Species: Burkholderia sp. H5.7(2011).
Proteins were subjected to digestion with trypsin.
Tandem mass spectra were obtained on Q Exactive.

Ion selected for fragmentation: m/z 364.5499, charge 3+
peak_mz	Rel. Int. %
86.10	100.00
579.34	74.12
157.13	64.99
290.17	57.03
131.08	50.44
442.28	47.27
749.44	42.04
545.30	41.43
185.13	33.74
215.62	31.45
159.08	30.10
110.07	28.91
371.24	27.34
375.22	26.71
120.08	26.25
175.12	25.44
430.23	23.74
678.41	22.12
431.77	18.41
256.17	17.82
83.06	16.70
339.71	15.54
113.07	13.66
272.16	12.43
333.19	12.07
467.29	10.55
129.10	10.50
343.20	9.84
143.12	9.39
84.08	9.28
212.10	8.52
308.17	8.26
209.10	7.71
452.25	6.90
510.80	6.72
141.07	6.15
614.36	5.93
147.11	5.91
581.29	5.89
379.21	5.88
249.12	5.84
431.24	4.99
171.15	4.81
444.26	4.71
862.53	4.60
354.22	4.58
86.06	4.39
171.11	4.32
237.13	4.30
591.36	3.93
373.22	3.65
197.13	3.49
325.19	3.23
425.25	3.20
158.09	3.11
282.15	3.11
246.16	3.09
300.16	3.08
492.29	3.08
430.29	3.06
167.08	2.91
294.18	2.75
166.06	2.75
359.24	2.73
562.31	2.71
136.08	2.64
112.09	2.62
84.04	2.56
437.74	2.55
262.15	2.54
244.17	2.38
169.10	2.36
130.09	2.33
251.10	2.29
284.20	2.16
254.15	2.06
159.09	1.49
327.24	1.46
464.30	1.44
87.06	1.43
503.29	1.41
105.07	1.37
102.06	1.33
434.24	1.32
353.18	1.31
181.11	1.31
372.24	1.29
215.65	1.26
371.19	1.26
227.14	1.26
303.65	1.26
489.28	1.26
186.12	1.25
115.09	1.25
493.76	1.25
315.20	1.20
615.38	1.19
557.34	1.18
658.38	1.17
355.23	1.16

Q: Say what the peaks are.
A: imm(L/I) = 86.10; imm(H) = 110.07; imm(R-NH3) = 112.09; a2 = 131.08; b2-H2O = 141.07; int. AV-CO = 143.12; int. AI-CO = 157.13; y1-NH3 = 158.09; b2 = 159.08; int. AP = 169.10; int. AV = 171.11; y1 = 175.12; int. HA-CO = 181.11; int. AI = 185.13; y3^2 = 186.12; int. PV = 197.13; int. HA = 209.10; b3-H2O = 212.10; int. VH = 237.13; int. SAI-H2O = 254.15; int. AIA = 256.17; int. SAI = 272.16; int. IAV = 284.20; y5^2 = 290.17; int. AVH = 308.17; a4 = 315.20; b4-H2O = 325.19; y6^2 = 339.71; b4 = 343.20; y3-NH3 = 354.22; int. AIAV = 355.23; y3 = 371.24; y7^2 = 375.22; int. AVHA = 379.21; y4-NH3 = 425.25; y8^2 = 431.77; y4 = 442.28; y9^2 = 467.29; y10^2 = 510.80; y5-NH3 = 562.31; y5 = 579.34; y6 = 678.41; y7 = 749.44; y8 = 862.53

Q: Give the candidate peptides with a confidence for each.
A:
1) ASAIAVHAPVR, almost certain, 99%

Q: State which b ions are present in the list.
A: b2 and b4.

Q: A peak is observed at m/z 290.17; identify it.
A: The peak at m/z 290.17 is y5^2: the last 5 residues (HAPVR), charge 2+.